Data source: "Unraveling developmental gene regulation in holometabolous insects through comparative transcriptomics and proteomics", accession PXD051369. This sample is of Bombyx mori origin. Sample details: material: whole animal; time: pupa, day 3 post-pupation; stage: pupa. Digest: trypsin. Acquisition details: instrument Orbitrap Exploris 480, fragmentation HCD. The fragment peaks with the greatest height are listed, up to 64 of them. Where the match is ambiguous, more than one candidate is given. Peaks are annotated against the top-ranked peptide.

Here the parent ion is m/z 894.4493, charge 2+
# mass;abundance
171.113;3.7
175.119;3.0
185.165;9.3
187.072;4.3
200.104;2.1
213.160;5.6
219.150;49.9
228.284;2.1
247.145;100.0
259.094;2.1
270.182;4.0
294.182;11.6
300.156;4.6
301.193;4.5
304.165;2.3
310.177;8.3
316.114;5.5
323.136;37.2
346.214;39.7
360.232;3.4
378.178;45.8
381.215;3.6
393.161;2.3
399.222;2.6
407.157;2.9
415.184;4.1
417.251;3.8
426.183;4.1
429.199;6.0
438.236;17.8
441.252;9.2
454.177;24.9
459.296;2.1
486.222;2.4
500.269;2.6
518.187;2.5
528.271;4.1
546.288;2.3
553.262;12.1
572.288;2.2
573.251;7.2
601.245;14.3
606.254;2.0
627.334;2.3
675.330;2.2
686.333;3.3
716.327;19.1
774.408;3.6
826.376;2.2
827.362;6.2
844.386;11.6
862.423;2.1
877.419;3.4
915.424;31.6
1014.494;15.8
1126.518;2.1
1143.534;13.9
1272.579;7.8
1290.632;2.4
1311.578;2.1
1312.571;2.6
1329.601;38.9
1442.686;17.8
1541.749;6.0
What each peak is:
ion	m/z
y2	310.177
y3	381.215
y4	438.236
y5	553.262
y6	716.327
y7	844.386
y8	915.424
y9	1014.494
y10	1143.534
y11	1272.579
y12	1329.601
y13	1442.686
y14	1541.749
b2	247.145
b3	346.214
b4	459.296
b7	774.408
y7-H2O	826.376
y7-NH3	827.362
y10-NH3	1126.518
y12-H2O	1311.578
y12-NH3	1312.571
a2	219.150
internal LG	171.113
internal VL-CO	185.165
internal GE	187.072
internal AQ	200.104
internal VL	213.160
internal EE	259.094
internal VLG	270.182
internal LGE	300.156
internal GEE	316.114
internal FVL	360.232
internal VLGE	399.222
internal QYD	407.157
internal GEEV	415.184
internal FVLG	417.251
internal LGEE	429.199
Peptide: VFVLGEEVAQYDGAYK (prob. 0.99)
Formula: C83H122N18O26
Calculated monoisotopic mass: 1786.8778 Da
Error: +3.5 ppm
Backbone bonds with an ion: 13 of 15
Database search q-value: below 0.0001
Species: Bombyx mori
Residues whose order the peaks leave open: V1-F2, Y15-K16